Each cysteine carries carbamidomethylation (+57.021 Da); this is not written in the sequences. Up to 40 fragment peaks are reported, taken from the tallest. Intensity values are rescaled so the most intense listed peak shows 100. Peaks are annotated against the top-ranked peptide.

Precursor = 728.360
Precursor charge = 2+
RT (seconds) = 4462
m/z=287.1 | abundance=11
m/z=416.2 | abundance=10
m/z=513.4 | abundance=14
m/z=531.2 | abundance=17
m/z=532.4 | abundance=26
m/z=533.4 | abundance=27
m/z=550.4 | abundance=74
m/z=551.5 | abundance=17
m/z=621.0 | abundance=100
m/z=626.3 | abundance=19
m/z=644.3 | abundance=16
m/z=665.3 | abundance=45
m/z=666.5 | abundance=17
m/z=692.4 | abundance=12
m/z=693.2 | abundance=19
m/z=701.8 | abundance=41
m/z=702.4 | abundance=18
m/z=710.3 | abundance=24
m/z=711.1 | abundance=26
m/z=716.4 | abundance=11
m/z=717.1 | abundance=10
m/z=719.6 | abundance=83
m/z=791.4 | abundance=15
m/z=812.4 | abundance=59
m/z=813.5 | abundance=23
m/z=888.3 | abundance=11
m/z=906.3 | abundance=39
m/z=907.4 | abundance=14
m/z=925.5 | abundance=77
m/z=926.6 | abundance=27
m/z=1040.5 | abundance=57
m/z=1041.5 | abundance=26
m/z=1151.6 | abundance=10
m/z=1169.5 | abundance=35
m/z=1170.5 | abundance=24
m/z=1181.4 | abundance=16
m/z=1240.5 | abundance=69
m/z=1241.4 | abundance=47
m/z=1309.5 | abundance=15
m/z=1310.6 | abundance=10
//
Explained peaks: 287.1 b(3), 416.2 b(4), 531.2 b(5), 550.4 y(4), 551.5 y(4) 13C, 621.0 y(10)^2, 626.3 b(6)-H2O, 644.3 b(6), 665.3 y(5), 666.5 y(5) 13C, 719.6 parent-H2O^2, 791.4 b(7), 812.4 y(6), 813.5 y(6) 13C, 888.3 b(8)-H2O, 906.3 b(8), 907.4 b(8) 13C, 925.5 y(7), 926.6 y(7) 13C, 1040.5 y(8), 1041.5 y(8) 13C, 1151.6 y(9)-H2O, 1169.5 y(9), 1170.5 y(9) 13C, 1181.4 b(10), 1240.5 y(10), 1241.4 y(10) 13C, 1309.5 b(11), 1310.6 b(11) 13C
Peptide: SQAEDLFDQFKK, probability 99%
PTMs: none
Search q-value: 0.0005
From protein: ADP-ribosylation factor GTPase-activating protein GLO3 (GLO3, P38682)
Protein positions: 256-267
Organism: Saccharomyces cerevisiae
Observed mass: 1454.705 Da
Residues whose order the peaks leave open: S1-Q2, Q9-F10

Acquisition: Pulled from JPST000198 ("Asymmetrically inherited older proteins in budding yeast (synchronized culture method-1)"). This one is from Saccharomyces cerevisiae. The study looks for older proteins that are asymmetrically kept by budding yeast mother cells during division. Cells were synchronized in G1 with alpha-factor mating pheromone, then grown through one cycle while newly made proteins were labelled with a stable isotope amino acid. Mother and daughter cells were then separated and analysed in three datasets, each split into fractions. Sample details: material: daughter cells; treatment: alpha-factor synchronization; time: one cell cycle after G1 release; fraction: fraction 5. For digestion, trypsin was used. Instrument | LTQ Orbitrap. Expect fragment mass errors of up to 0.5 m/z.